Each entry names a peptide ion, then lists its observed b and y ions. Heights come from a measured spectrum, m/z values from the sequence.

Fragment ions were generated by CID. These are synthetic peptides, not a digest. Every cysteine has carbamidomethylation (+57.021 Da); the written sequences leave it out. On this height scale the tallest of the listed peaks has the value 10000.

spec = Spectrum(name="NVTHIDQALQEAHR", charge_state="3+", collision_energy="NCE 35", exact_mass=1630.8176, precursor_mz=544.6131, masses=[175.119, 192.111, 214.119, 256.632, 312.178, 315.166, 320.662, 340.672, 377.204, 383.215, 404.701, 412.722, 440.220, 452.225, 476.752, 496.762, 512.258, 534.265, 560.791, 565.309, 590.807, 625.312, 640.316, 659.337, 660.831, 680.336, 709.860, 729.360, 753.400, 759.395, 808.395, 824.437, 879.432, 952.496, 992.516, 1067.523, 1120.575, 1180.607, 1249.617, 1320.654], heights=[193, 37, 452, 64, 735, 126, 176, 14, 447, 741, 225, 166, 946, 150, 370, 224, 1361, 463, 114, 124, 800, 261, 2499, 2568, 86, 298, 10000, 499, 468, 110, 290, 109, 1626, 67, 403, 106, 36, 74, 15, 38], ann=["y1", "y3++", "b2", "y4++", "y2", "b3", "y5++", "b6++", "y6++", "y3", "b7++", "y7++", "b8++", "b4", "y8++", "b9++", "y4", "y9++", "b10++", "b5", "y10++", "b11++", "y5", "y11++", "b12++", "b6", "y12++", "b13++", "y6", "y13++", "b7", "y7", "b8", "y8", "b9", "y9", "b10", "y10", "b11", "b12"])

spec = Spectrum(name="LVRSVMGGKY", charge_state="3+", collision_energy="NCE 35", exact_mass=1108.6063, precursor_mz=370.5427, masses=[182.081, 184.102, 185.134, 213.160, 228.650, 278.133, 278.184, 310.176, 327.668, 343.705, 369.261, 371.184, 400.726, 424.219, 449.234, 456.293, 464.773, 498.768, 555.260, 555.361, 654.328, 686.402, 743.423, 800.445], heights=[321, 52, 1208, 1399, 89, 6172, 6172, 212, 15, 2805, 1, 3, 6, 10000, 6631, 393, 240, 2886, 9268, 9268, 23, 327, 21, 31], ann=["y1", "y3++", "b3++", "b2", "b4++", "y5++", "b5++", "y2", "y6++", "b6++", "b3", "y7++", "b8++", "y4", "y8++", "b4", "b9++", "y9++", "y5", "b5", "y6", "b6", "b7", "b8"])

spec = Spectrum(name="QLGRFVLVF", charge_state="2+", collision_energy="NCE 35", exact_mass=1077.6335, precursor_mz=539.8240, masses=[166.086, 228.140, 242.150, 265.155, 299.171, 351.208, 378.239, 390.742, 407.750, 419.253, 455.272, 457.285, 475.795, 477.307, 602.341, 624.376, 701.409, 780.477, 814.493, 837.498, 913.562, 950.582], heights=[1099, 4, 207, 2600, 19, 66, 832, 23, 1301, 43, 120, 10000, 44, 116, 97, 100, 1299, 45, 3020, 822, 1050, 11], ann=["y1", "b4++", "b2", "y2", "b3", "b6++", "y3", "y6++", "b7++", "y7++", "b4", "b8++", "y8++", "y4", "b5", "y5", "b6", "y6", "b7", "y7", "b8", "y8"])

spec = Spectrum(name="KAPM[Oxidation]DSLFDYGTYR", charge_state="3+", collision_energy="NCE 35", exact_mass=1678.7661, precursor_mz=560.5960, masses=[175.119, 200.139, 220.119, 222.617, 248.629, 280.131, 297.192, 323.647, 330.161, 338.182, 380.189, 387.674, 439.230, 453.723, 461.209, 496.251, 511.237, 517.751, 561.267, 592.768, 618.780, 621.279, 646.286, 659.315, 671.803, 692.298, 740.824, 753.334, 759.371, 774.342, 776.343, 906.439, 921.410, 1021.466, 1034.494, 1121.526, 1184.529, 1241.551, 1342.598], heights=[102, 212, 4, 9, 34, 69, 25, 343, 2114, 1065, 1287, 1633, 1960, 3875, 3401, 10000, 6899, 273, 8, 9092, 126, 1759, 768, 4058, 1185, 41, 742, 303, 5532, 4087, 294, 1691, 1857, 1803, 90, 6, 38, 8, 4], ann=["y1", "b2", "y3++", "b4++", "y4++", "b5++", "b3", "b6++", "y5++", "y2", "b7++", "y6++", "y3", "b8++", "y7++", "y4", "b9++", "y8++", "y9++", "b10++", "y10++", "b11++", "b6", "y5", "b12++", "y11++", "y12++", "b13++", "b7", "y6", "y13++", "b8", "y7", "b9", "y8", "y9", "b10", "b11", "b12"])

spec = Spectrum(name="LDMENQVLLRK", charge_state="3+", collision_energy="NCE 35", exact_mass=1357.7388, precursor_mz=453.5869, masses=[147.113, 229.118, 265.195, 303.214, 314.729, 360.159, 378.758, 416.298, 435.780, 489.201, 500.301, 529.382, 565.821, 603.244, 606.824, 623.335, 628.450, 731.303, 756.509, 830.371, 870.552, 943.455], heights=[11, 1191, 68, 36, 28, 52, 27, 107, 754, 41, 1129, 272, 10000, 21, 59, 5605, 217, 114, 7, 29, 6, 9], ann=["y1", "b2", "y4++", "y2", "y5++", "b3", "y6++", "y3", "y7++", "b4", "y8++", "y4", "y9++", "b5", "b10++", "y10++", "y5", "b6", "y6", "b7", "y7", "b8"])

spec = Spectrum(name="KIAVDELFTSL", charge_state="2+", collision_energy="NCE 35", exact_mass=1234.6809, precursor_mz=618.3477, masses=[219.134, 242.186, 264.163, 313.223, 320.182, 412.292, 458.761, 467.250, 509.284, 527.319, 552.800, 580.334, 656.361, 709.377, 769.445, 824.404, 916.514, 923.472, 994.509, 1017.562, 1104.594, 1107.593], heights=[3857, 425, 30, 606, 3081, 3823, 530, 4653, 2201, 2402, 9077, 2245, 1901, 862, 6309, 2671, 8877, 925, 681, 10000, 1520, 61], ann=["y2", "b2", "b5++", "b3", "y3", "b4", "b8++", "y4", "b9++", "b5", "b10++", "y5", "b6", "y6", "b7", "y7", "b8", "y8", "y9", "b9", "b10", "y10"])

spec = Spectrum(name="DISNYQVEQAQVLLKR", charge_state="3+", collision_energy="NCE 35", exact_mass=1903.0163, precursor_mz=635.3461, masses=[229.118, 265.195, 303.214, 316.150, 414.277, 416.298, 430.193, 478.306, 529.382, 542.827, 592.362, 593.257, 628.450, 656.391, 721.315, 737.922, 756.509, 794.944, 820.384, 827.546, 838.460, 865.460, 949.426, 955.605, 1077.485, 1084.647, 1148.522, 1183.716, 1276.580, 1311.774], heights=[309, 4, 20, 62, 28, 20, 48, 27, 38, 247, 308, 137, 85, 638, 45, 699, 20, 845, 57, 28, 10000, 38, 13, 24, 6, 11, 2, 3, 1, 3], ann=["b2", "y4++", "y2", "b3", "y7++", "y3", "b4", "y8++", "y4", "y9++", "y10++", "b5", "y5", "y11++", "b6", "y12++", "y6", "y13++", "b7", "y7", "y14++", "b15++", "b8", "y8", "b9", "y9", "b10", "y10", "b11", "y11"])

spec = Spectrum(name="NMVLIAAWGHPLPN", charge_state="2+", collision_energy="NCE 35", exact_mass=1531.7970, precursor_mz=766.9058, masses=[230.114, 246.091, 343.198, 345.159, 440.250, 458.243, 538.288, 571.327, 577.309, 594.830, 634.331, 642.364, 644.364, 652.353, 700.879, 709.884, 713.401, 820.410, 891.447, 899.481, 956.502, 962.484, 1075.568, 1093.561, 1188.652, 1287.721, 1303.698], heights=[2107, 470, 242, 1376, 1675, 1573, 119, 1904, 1831, 103, 7793, 2357, 650, 213, 1364, 1613, 4507, 8115, 6113, 4810, 1188, 5420, 2683, 3357, 2681, 325, 10000], ann=["y2", "b2", "y3", "b3", "y4", "b4", "y10++", "b5", "y5", "y11++", "y6", "b6", "y12++", "b12++", "b13++", "y13++", "b7", "y7", "y8", "b8", "b9", "y9", "y10", "b10", "y11", "y12", "b12"])

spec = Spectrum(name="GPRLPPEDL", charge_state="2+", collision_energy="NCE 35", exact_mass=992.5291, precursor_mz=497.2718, masses=[155.081, 247.129, 261.163, 309.690, 311.183, 374.211, 376.171, 420.235, 424.267, 431.725, 468.761, 473.224, 521.319, 570.277, 618.372, 683.361, 747.415, 839.462, 862.442, 936.515], heights=[20, 1897, 73, 346, 580, 878, 45, 16, 2671, 10000, 74, 1000, 1082, 2310, 158, 395, 3826, 49, 1074, 8], ann=["b2", "y2", "b5++", "b6++", "b3", "b7++", "y3", "y7++", "b4", "b8++", "y8++", "y4", "b5", "y5", "b6", "y6", "b7", "y7", "b8", "y8"])

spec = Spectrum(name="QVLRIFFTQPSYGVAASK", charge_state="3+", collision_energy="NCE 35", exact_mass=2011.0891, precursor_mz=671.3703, masses=[228.134, 234.145, 238.147, 249.163, 305.182, 341.218, 348.190, 376.219, 379.240, 440.232, 452.774, 475.287, 497.319, 503.298, 504.261, 532.309, 554.785, 610.404, 628.320, 695.372, 701.854, 740.901, 757.472, 758.396, 769.412, 782.404, 818.946, 836.446, 854.464, 879.457, 889.983, 892.988, 904.540, 933.499, 1005.588, 1007.516, 1108.563, 1133.647, 1255.632, 1317.731, 1402.700, 1515.784], heights=[95, 114, 3, 87, 98, 103, 48, 247, 61, 5376, 365, 103, 35, 490, 426, 963, 554, 250, 642, 699, 123, 1068, 501, 346, 107, 536, 153, 207, 155, 10000, 200, 1664, 588, 180, 292, 415, 148, 1201, 128, 3, 16, 2], ann=["b2", "y2", "y5++", "b4++", "y3", "b3", "y7++", "y4", "b6++", "y9++", "b7++", "y5", "b4", "b8++", "y10++", "y6", "y11++", "b5", "y12++", "y7", "y13++", "b12++", "b6", "y14++", "b13++", "y8", "b14++", "y15++", "b15++", "y9", "b16++", "y16++", "b7", "b17++", "b8", "y10", "y11", "b9", "y12", "b11", "y13", "y14"])

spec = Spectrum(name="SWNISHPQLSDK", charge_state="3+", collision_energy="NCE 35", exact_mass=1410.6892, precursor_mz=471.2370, masses=[147.113, 175.090, 231.632, 262.140, 274.119, 295.661, 344.187, 349.172, 363.172, 388.162, 412.717, 456.233, 462.256, 475.728, 501.246, 512.775, 569.796, 575.786, 588.278, 590.314, 633.299, 662.836, 687.367, 725.337, 824.426, 911.458, 950.448, 1024.542], heights=[32, 26, 13, 15, 1881, 9, 261, 31, 41, 206, 155, 1338, 427, 9, 178, 958, 10000, 94, 72, 4, 76, 295, 140, 35, 37, 104, 1, 2], ann=["y1", "y3++", "y4++", "y2", "b2", "y5++", "y6++", "y3", "b6++", "b3", "y7++", "y8++", "y4", "b8++", "b4", "y9++", "y10++", "b10++", "b5", "y5", "b11++", "y11++", "y6", "b6", "y7", "y8", "b8", "y9"])

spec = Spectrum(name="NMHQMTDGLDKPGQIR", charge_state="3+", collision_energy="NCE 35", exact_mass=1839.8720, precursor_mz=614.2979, masses=[175.119, 192.078, 237.145, 246.091, 256.108, 285.672, 288.203, 349.719, 372.152, 383.150, 407.233, 416.262, 429.665, 458.176, 463.775, 473.283, 492.285, 511.208, 549.799, 570.336, 572.232, 600.323, 636.279, 642.249, 665.843, 684.805, 698.431, 713.316, 729.872, 743.296, 798.402, 813.458, 833.887, 858.323, 863.922, 915.345, 926.542, 983.563, 1028.429, 1098.590, 1143.456, 1199.638, 1271.551, 1330.678], heights=[124, 7, 58, 220, 61, 692, 129, 2402, 104, 758, 415, 131, 135, 365, 245, 643, 7388, 830, 385, 10000, 859, 829, 146, 365, 3679, 198, 1038, 149, 5088, 415, 7612, 1021, 235, 1749, 275, 470, 53, 412, 742, 89, 1228, 60, 95, 36], ann=["y1", "b3++", "y4++", "b2", "b4++", "y5++", "y2", "y6++", "b6++", "b3", "y7++", "y3", "b7++", "b8++", "y8++", "y4", "y9++", "b4", "y10++", "y5", "b10++", "y11++", "b11++", "b5", "y12++", "b12++", "y6", "b13++", "y13++", "b6", "y14++", "y7", "b15++", "b7", "y15++", "b8", "y8", "y9", "b9", "y10", "b10", "y11", "b11", "y12"])